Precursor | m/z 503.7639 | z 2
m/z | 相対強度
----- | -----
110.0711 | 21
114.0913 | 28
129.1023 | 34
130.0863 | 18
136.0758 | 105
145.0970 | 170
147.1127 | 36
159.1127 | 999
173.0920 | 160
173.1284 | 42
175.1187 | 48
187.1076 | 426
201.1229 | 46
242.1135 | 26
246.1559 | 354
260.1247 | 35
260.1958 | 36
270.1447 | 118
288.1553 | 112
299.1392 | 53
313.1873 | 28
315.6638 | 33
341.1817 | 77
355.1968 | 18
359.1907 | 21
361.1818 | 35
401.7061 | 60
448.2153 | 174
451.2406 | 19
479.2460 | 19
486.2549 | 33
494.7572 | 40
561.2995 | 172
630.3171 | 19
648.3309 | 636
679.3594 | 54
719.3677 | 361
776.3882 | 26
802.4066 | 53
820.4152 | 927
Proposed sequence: SVTASLSDAR [secure, 99%]
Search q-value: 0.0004
Order taken from the database: S1-V2
Interpreted peaks: 145.0970: int. TA-CO, 159.1127: a2, 173.0920: int. TA, 173.1284: int. VT-CO, 175.1187: y1, 187.1076: b2, 201.1229: int. VT, 242.1135: int. TAS-H2O, 246.1559: y2, 260.1247: int. TAS, 270.1447: b3-H2O, 288.1553: b3, 315.6638: y6-H2O^2+, 341.1817: b4-H2O, 359.1907: b4, 361.1818: y3, 401.7061: y8-H2O^2+, 448.2153: y4, 451.2406: y9-H2O^2+, 494.7572: prec-H2O^2+, 561.2995: y5, 630.3171: y6-H2O, 648.3309: y6, 719.3677: y7, 802.4066: y8-H2O, 820.4152: y8

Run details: organism=Rattus norvegicus. The sample: strain: BXH6 recombinant inbred; material: liver; genotype: Tuft1 nonsense mutant. Enzyme used for proteolysis: trypsin. Fragmentation by HCD; spectra measured on Orbitrap Exploris 480.